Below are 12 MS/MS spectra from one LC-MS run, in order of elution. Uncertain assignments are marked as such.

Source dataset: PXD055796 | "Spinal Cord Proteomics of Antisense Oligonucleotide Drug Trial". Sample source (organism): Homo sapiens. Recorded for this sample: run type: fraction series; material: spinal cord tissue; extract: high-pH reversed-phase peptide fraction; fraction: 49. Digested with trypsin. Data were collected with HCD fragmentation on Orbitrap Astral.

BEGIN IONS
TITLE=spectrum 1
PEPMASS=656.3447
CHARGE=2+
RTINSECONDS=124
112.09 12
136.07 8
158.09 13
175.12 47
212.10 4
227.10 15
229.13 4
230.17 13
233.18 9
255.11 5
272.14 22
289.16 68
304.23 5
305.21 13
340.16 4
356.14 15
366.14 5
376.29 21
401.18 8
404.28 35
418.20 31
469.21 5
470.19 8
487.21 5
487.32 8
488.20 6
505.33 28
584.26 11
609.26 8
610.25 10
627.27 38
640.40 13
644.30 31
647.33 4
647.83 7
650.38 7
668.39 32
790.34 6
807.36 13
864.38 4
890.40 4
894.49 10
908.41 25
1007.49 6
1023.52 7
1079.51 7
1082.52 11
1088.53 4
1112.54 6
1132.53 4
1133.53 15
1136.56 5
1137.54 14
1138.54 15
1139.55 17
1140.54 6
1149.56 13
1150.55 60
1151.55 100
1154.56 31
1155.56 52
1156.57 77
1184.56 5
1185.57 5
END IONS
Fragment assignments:
y(1): 175.12
y(2): 289.16
y(3): 418.20
y(5): 644.30
y(6): 807.36
y(7): 908.41
b(1): 404.28
b(2): 505.33
b(3): 668.39
b(5): 894.49
b(6): 1023.52
y(1)-NH3: 158.09
y(2)-NH3: 272.14
y(3)-NH3: 401.18
y(5)-NH3: 627.27
y(6)-NH3: 790.34
y(7)-H2O: 890.40
b(2)-H2O: 487.32
b(3)-H2O: 650.38
a(1): 376.29
a(3): 640.40
p-NH3^2: 647.83
PE internal: 227.10
PEE internal: 356.14
PEEN internal: 470.19
imm(R-NH3): 112.09
imm(Y): 136.07
intact tag: 305.21
Ranking:
* (tmtpro)-VTYPEENR (99%)
Cleavages seen: 6 of 7; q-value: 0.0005; Taxon: Homo sapiens

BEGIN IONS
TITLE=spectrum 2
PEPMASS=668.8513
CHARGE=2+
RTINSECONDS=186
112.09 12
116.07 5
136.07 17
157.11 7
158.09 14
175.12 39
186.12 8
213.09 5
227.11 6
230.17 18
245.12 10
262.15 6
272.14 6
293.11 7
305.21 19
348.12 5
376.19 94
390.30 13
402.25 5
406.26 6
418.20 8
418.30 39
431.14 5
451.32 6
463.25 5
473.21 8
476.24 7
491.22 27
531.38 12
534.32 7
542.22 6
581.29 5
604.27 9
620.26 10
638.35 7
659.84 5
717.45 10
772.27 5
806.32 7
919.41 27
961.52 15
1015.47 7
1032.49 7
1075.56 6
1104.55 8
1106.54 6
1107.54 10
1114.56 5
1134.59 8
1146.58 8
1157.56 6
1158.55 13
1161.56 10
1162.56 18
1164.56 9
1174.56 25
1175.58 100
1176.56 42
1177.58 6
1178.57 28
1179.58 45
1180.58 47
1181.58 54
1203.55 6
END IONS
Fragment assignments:
y(1): 175.12
y(2): 262.15
y(3): 376.19
y(4): 491.22
y(5): 620.26
y(7): 806.32
y(8): 919.41
b(1): 418.30
b(2): 531.38
b(4): 717.45
b(6): 961.52
b(7): 1075.56
y(1)-H2O: 157.11
y(1)-NH3: 158.09
y(2)-NH3: 245.12
y(4)-H2O: 473.21
a(1): 390.30
p-H2O^2: 659.84
GEED internal: 431.14
imm(R-NH3): 112.09
intact tag: 305.21
Ranking:
* (tmtpro)-ILGEEDNSR (99%)
Cleavages seen: 7 of 8; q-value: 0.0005; Taxon: Homo sapiens

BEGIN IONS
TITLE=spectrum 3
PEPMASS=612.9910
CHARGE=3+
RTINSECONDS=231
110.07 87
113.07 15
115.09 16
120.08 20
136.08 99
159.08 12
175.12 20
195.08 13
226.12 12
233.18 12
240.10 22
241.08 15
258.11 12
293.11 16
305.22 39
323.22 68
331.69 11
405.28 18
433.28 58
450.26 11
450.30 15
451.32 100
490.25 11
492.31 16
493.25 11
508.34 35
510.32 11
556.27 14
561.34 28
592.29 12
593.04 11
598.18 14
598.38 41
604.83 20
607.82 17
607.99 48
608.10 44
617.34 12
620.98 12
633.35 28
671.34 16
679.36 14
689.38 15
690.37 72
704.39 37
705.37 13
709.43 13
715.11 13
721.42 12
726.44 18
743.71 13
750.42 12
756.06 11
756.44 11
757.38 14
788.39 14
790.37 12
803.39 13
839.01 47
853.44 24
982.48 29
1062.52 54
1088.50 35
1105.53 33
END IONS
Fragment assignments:
y(1): 451.32
y(2): 598.38
y(3): 726.44
b(1): 433.28
b(2): 561.34
b(3): 690.37
b(4): 853.44
b(5): 982.48
y(3)-NH3: 709.43
a(1): 405.28
imm(F): 120.08
imm(Y): 136.08
intact tag: 305.22
Ranking:
* (tmtpro)-QQEYEEQFK(tmtpro) (99%)
Cleavages seen: 8 of 8; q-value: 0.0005; Taxon: Homo sapiens

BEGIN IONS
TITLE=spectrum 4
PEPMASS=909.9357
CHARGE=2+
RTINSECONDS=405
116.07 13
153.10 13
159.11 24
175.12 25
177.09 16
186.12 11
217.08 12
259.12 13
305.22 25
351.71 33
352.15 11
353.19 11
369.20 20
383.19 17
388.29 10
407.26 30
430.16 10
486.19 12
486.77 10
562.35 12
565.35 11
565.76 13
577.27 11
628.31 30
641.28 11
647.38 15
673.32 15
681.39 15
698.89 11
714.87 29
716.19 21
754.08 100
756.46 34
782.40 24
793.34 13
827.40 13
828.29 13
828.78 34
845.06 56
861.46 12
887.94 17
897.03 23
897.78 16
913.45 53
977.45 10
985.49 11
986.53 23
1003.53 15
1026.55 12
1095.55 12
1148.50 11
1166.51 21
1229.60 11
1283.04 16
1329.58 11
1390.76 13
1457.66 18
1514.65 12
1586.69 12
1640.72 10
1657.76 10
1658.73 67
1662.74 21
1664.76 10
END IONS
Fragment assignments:
y(1): 175.12
y(4): 577.27
y(6): 793.34
y(9): 1166.51
y(10): 1329.58
y(11): 1457.66
b(4): 782.40
b(5): 913.45
y(9)-H2O: 1148.50
b(7)-H2O: 1095.55
intact tag: 305.22
Ranking:
* (tmtpro)-GQYEMLSEC(cam)LER (99%)
Cleavages seen: 8 of 11; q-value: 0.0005; Taxon: Homo sapiens

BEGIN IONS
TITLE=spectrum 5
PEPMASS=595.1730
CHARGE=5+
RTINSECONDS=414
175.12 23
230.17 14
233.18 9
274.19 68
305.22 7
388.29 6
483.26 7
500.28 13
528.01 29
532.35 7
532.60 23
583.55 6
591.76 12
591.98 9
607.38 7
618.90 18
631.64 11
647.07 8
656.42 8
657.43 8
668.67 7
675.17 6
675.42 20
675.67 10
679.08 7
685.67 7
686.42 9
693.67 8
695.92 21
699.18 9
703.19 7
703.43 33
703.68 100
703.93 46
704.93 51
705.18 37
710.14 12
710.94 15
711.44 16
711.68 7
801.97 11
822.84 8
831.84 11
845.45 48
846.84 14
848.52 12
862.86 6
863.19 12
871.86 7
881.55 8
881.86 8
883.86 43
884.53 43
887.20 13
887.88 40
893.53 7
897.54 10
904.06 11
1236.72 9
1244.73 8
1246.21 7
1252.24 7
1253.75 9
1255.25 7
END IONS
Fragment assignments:
y(1): 175.12
y(2): 274.19
y(4): 500.28
y(7): 845.45
y(9)^2: 695.92
y(11)^2: 801.97
y(12)^3: 679.08
b(6)^3: 528.01
y(4)-NH3: 483.26
p-NH3^5: 591.76
Ranking:
* (tmtpro)-K(tmtpro)ISK(tmtpro)PDLK(tmtpro)PFTPEVR (99%)
Cleavages seen: 7 of 14; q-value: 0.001; Taxon: Homo sapiens

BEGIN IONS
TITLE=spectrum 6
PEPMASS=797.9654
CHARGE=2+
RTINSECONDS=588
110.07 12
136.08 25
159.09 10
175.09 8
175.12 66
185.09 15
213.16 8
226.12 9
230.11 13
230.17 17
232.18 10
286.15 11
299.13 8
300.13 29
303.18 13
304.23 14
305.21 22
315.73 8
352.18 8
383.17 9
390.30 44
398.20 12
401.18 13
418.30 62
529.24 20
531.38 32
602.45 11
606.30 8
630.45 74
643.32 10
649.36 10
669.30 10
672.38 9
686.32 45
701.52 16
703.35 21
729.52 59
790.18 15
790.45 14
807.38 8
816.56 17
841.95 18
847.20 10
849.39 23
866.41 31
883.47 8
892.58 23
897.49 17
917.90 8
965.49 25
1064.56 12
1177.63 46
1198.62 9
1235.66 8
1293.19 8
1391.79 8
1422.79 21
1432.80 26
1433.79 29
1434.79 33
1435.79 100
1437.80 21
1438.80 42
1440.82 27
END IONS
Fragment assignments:
y(1): 175.12
y(7): 965.49
y(8): 1064.56
y(9): 1177.63
b(1): 418.30
b(2): 531.38
b(3): 630.45
a(1): 390.30
a(3): 602.45
imm(H): 110.07
intact tag: 305.21
Ranking:
* (tmtpro)-LLVHQRMHTR (90%)
Cleavages seen: 4 of 9; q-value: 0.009; Taxon: Homo sapiens

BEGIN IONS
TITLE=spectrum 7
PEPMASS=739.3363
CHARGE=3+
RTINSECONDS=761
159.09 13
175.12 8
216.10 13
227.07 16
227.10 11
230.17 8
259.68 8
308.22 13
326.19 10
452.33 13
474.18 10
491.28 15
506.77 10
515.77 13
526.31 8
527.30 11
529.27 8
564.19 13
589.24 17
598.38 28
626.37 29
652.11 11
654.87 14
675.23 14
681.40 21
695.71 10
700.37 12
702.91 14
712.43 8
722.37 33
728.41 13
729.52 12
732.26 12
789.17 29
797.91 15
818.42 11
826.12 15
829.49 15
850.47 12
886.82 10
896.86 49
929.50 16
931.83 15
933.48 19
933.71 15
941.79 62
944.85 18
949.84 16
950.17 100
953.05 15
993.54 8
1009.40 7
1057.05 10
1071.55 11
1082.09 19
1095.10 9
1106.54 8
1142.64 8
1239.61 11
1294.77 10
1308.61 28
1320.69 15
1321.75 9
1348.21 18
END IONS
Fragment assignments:
y(1): 175.12
y(9): 933.48
y(10)^2: 515.77
b(6): 675.23
y(8)-H2O: 818.42
y(10)-H2O^2: 506.77
y(12)-NH3: 1239.61
b(2)-H2O: 227.07
imm(W): 159.09
Ranking:
* (ac)-SDPEM(ox)GWVPEPPTMTLGASR (60%)

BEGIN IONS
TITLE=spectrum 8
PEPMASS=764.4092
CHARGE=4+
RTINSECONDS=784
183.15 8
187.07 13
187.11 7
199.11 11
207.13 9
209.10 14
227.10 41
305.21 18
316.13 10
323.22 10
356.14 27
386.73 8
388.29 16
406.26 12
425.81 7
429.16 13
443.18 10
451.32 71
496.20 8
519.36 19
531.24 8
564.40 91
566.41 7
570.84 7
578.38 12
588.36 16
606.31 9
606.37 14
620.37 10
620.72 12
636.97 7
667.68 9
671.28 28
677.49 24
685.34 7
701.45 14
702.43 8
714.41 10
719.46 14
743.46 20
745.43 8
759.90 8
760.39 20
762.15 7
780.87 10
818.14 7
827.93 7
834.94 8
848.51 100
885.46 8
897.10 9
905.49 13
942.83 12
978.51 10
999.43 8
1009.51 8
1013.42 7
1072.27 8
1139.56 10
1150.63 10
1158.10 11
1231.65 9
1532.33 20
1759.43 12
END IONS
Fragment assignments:
y(1): 451.32
y(2): 564.40
y(3): 677.49
b(1): 406.26
b(3): 606.37
b(4): 719.46
b(5): 848.51
b(3)-H2O: 588.36
b(4)-H2O: 701.45
a(3): 578.38
EG internal: 187.07
VS internal: 187.11
EP-CO internal: 199.11
EP internal: 227.10
EPE internal: 356.14
PEES internal: 443.18
PEESLD internal: 671.28
intact tag: 305.21
Ranking:
* (tmtpro)-TLSLEPEESLDVSETEGEQILK(tmtpro) (90%)
Cleavages seen: 7 of 21; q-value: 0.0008; Taxon: Homo sapiens

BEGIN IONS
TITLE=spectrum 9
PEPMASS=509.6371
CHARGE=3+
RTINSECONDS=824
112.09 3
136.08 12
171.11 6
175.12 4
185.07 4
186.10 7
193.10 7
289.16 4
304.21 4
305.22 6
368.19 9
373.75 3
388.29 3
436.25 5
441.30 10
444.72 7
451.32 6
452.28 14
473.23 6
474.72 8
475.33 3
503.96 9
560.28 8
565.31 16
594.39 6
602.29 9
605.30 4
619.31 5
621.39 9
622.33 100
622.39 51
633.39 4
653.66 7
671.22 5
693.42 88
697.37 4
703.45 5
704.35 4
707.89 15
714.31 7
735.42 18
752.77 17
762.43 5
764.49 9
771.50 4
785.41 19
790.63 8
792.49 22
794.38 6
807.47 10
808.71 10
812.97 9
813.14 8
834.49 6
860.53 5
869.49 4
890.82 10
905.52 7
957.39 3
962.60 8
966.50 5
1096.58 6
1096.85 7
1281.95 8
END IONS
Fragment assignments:
y(1): 175.12
y(2): 289.16
y(4): 565.31
y(5): 622.33
y(6): 735.42
y(7): 834.49
y(8): 905.52
b(1): 452.28
b(3): 622.39
b(4): 693.42
b(5): 792.49
b(7): 962.60
y(5)-NH3: 605.30
a(3): 594.39
a(5): 764.49
p-NH3^3: 503.96
GI internal: 171.11
imm(R-NH3): 112.09
imm(Y): 136.08
intact tag: 305.22
Ranking:
* (tmtpro)-FGIAVLGYLNR (99%)
Cleavages seen: 8 of 10; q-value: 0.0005; Taxon: Homo sapiens

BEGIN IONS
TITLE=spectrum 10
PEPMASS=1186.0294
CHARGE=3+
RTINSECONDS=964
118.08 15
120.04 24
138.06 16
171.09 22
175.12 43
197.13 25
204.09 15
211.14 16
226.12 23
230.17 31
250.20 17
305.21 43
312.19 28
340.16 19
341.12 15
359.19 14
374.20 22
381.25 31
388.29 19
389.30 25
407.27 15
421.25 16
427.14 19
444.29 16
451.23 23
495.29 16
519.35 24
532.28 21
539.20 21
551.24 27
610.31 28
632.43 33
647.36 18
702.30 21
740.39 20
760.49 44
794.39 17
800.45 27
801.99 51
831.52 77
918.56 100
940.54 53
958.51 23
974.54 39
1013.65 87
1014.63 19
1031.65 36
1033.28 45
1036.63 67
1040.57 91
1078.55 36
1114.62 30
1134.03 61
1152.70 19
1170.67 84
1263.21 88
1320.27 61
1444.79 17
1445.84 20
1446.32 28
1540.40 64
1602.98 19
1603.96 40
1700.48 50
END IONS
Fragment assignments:
y(1): 175.12
y(8): 974.54
y(10): 1170.67
y(11): 1602.98
y(11)^2: 801.99
y(19)^2: 1263.21
b(2): 519.35
b(3): 632.43
b(4): 760.49
b(5): 831.52
b(6): 918.56
b(7): 1031.65
b(7)-H2O: 1013.65
b(7)-NH3: 1014.63
intact tag: 305.21
Ranking:
* (tmtpro)-TILQASLPQNDIEILK(tmtpro)PVNMLLSIQR (90%)
Cleavages seen: 10 of 25; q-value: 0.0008; Taxon: Homo sapiens

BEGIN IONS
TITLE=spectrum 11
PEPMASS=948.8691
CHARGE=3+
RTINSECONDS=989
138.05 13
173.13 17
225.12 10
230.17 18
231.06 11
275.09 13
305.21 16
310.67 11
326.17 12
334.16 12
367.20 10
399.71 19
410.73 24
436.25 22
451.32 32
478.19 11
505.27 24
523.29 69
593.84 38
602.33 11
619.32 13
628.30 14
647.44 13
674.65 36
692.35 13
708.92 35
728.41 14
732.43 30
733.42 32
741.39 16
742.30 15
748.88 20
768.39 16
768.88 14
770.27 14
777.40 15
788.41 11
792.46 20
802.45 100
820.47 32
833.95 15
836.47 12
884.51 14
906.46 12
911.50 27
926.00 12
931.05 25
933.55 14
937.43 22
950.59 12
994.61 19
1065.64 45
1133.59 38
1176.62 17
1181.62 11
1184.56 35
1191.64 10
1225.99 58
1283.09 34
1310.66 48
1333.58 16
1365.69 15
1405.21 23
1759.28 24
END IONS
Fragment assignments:
y(1): 451.32
y(5): 994.61
y(6): 1065.64
b(2): 628.30
b(3): 741.39
b(5): 911.50
b(9)-H2O: 1365.69
intact tag: 305.21
Ranking:
* (tmtpro)-YC(cam)IGLNETQLGIIAPFWLK(tmtpro) (90%)
Cleavages seen: 6 of 18; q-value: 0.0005; Taxon: Homo sapiens

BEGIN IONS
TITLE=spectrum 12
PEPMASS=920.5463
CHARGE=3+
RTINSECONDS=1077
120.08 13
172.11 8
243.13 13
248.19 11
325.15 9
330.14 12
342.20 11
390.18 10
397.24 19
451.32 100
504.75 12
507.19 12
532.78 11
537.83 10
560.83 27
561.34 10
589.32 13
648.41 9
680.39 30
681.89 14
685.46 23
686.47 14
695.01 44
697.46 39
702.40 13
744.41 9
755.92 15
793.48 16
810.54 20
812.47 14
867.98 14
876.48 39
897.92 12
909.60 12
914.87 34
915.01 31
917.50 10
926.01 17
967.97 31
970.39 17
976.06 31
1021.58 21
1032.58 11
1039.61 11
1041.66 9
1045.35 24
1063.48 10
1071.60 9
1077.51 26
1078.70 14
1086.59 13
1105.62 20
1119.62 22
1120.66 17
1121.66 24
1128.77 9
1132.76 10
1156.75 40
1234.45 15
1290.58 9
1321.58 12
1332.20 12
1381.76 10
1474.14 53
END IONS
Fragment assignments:
y(1): 451.32
y(3): 697.46
y(4): 810.54
y(5): 909.60
b(3): 680.39
b(4): 793.48
b(6): 1021.58
b(7): 1120.66
p-NH3^3: 914.87
DLL internal: 342.20
FNQ internal: 390.18
imm(F): 120.08
Ranking:
* (tmtpro)-LFDLLDVLEFNQVVIFVK(tmtpro) (90%)
Cleavages seen: 8 of 17; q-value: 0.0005; Taxon: Homo sapiens